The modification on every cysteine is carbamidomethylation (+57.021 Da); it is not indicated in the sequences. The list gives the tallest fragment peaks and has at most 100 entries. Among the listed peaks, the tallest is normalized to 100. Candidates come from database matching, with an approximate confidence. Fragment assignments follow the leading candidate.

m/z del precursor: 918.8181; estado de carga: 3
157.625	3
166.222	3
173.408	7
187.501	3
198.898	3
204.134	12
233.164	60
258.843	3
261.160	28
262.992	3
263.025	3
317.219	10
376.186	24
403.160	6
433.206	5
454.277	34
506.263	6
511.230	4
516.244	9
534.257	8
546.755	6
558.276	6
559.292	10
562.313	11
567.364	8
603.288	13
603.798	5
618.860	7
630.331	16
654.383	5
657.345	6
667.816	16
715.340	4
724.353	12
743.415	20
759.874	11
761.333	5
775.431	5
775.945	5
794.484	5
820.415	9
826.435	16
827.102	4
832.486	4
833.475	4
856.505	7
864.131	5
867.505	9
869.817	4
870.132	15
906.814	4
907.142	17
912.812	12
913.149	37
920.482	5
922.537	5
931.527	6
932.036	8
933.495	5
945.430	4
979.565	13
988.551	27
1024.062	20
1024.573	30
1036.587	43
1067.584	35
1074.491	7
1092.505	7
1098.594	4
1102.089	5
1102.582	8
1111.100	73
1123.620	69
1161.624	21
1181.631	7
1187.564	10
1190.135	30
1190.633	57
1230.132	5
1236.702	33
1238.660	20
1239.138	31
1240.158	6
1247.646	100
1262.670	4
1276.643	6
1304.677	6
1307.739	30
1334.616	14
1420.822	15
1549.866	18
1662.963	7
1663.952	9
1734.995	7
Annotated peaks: y2 204.13; y3 317.22; y4 454.28; y5 567.36; y7 794.48; y8 922.54; y9 979.57; y10 1036.59; y11 1123.62; y11++ 562.31; y12 1236.70; y12++ 618.86; y13 1307.74; y13++ 654.38; y14 1420.82; y15 1549.87; y15++ 775.43; y16 1662.96; y17++ 867.51; y18++ 931.53; y19++ 988.55; y20++ 1024.06; y21++ 1067.58; y22++ 1111.10; y23++ 1161.62; y24++ 1190.14; y25++ 1247.65; b2 261.16; b3 376.19; b4 433.21; b5 534.26; b11 1092.51; b13 1334.62; b26++ 1304.68; y22-H2O++ 1102.09; y22-NH3++ 1102.58; y24-NH3++ 1181.63; y25-H2O++ 1238.66; y25-NH3++ 1239.14; b5-H2O 516.24; b11-H2O 1074.49; b12-H2O 1187.56; a2 233.16; a5 506.26; prec-H2O+++ 912.81; prec-NH3+++ 913.15; y18++ M+1 932.04; y20++ M+1 1024.57; y24++ M+1 1190.63
Ranked matches:
- FLDGTSSANQAIELALSGGQNLIHLGK (prob. 0.99)
Molecular formula: C120H196N34O40
Calculated mass: 2753.4348 Da
Precursor mass error: -0.8 ppm
Share of listed intensity explained: 77%
Residues the ladder does not order: F1-L2, N21-L22

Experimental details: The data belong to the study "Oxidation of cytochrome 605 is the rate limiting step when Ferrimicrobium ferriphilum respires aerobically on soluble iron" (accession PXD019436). Sample source (organism): Ferrimicrobium acidiphilum DSM 19497. Conditions of this sample: strain: DSM 19497; material: cells. Proteins were cut into peptides with trypsin. Which instrument and fragmentation? Orbitrap Fusion and HCD.